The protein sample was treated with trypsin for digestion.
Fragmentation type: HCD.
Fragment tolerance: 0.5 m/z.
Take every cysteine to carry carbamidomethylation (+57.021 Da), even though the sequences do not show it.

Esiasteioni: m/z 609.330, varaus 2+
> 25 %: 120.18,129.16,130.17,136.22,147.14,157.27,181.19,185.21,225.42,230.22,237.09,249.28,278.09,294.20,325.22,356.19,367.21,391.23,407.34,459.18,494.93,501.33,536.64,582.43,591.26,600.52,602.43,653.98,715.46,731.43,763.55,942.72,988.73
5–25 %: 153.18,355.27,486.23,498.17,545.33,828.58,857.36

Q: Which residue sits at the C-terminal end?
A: Lysine, K.

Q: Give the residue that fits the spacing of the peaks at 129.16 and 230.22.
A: That is a gap of 101.06, so it matches threonine (T) (residue mass 101.05).

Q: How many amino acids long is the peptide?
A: It contains 11 residues.

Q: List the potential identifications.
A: GATPQNIEIFK
Match probability: 99%
Lower-ranked matches: none

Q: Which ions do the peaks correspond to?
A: {"imm(F)": 120.18, "b2": 129.16, "y1": 147.14, "b3": 230.22, "y2": 294.20, "y5++": 325.22, "y3": 407.34, "y8++": 494.93, "y9++": 545.33, "prec-H2O++": 600.52, "y6": 763.55, "y8": 988.73}